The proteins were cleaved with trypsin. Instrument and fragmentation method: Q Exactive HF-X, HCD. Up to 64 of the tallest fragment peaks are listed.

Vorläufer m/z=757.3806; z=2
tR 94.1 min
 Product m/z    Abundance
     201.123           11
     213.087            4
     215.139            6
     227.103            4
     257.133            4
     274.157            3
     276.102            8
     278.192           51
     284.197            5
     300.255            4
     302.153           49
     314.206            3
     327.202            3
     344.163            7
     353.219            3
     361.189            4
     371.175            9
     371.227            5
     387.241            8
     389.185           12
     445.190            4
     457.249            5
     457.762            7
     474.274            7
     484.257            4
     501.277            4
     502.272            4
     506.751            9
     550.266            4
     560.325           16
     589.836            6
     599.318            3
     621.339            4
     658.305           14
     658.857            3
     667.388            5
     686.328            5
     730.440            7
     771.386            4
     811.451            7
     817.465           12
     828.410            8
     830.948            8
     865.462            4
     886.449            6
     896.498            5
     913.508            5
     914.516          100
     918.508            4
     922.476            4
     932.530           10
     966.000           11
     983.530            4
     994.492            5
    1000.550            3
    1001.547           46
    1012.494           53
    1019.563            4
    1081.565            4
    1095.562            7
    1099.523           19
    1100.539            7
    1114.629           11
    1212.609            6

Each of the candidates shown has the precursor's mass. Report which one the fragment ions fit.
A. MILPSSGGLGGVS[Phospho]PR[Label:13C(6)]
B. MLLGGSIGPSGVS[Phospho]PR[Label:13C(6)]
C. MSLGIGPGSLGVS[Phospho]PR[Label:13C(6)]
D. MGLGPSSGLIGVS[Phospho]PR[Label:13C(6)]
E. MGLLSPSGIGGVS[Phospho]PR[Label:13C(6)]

E, which is MGLLSPSGIGGVS[Phospho]PR[Label:13C(6)].

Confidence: 0.99
Annotated peaks: 278.19 y2 | 445.19 y3 | 658.31 y6 | 771.39 y7 | 828.41 y8 | 1012.49 y10 | 506.75 y10++ | 1099.52 y11 | 550.27 y11++ | 1212.61 y12 | 302.15 b3 | 502.27 b5 | 599.32 b6 | 560.33 y6-H3PO4 | 817.47 y9-H3PO4 | 914.52 y10-H3PO4 | 994.49 y10-H2O | 457.76 y10-H3PO4++ | 1001.55 y11-H3PO4 | 501.28 y11-H3PO4++ | 1114.63 y12-H3PO4 | 484.26 b5-H2O | 274.16 a3 | 474.27 a5 | 201.12 internal LS | 284.20 internal GLL | 314.21 internal LLS | 327.20 internal IGGV | 371.23 internal GLLS